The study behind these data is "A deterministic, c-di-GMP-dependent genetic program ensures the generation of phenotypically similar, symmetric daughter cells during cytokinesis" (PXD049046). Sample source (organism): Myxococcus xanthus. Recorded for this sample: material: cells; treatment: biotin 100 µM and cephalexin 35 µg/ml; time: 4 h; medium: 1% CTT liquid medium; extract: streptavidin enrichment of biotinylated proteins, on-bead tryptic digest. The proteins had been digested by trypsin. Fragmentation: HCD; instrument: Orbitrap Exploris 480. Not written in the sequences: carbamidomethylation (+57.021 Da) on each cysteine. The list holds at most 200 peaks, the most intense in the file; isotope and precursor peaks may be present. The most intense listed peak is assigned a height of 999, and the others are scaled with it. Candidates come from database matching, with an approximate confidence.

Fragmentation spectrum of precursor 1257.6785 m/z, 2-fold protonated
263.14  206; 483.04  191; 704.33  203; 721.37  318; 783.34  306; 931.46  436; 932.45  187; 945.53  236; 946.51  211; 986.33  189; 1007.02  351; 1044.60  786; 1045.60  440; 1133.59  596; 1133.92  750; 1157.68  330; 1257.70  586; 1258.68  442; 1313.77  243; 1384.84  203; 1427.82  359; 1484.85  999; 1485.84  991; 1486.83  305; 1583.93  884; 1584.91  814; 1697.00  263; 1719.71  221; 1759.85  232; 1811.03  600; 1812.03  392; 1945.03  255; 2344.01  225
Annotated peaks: 721.37 y7; 1044.60 y10; 1157.68 y11; 1313.77 y13; 1427.82 y15; 1484.85 y16; 1583.93 y17; 1697.00 y18; 1811.03 y19; 704.33 b7; 931.46 b9; 1045.60 y10 iso1; 1812.03 y19 iso1
ID: GSMSEIVNIVGGGGVLPLITSEVASK (90%)
Molecular formula: C109H188N28O37S
Calculated mass: 2513.3411 Da
Precursor mass error: +0.5 ppm
Explained intensity: 45%
Bond coverage: 9 of 25
Precursor neutral mass: 2513.342 Da
Order not fixed by the main ion series: G1-V7, G14-V15, P17-I19, T20-K26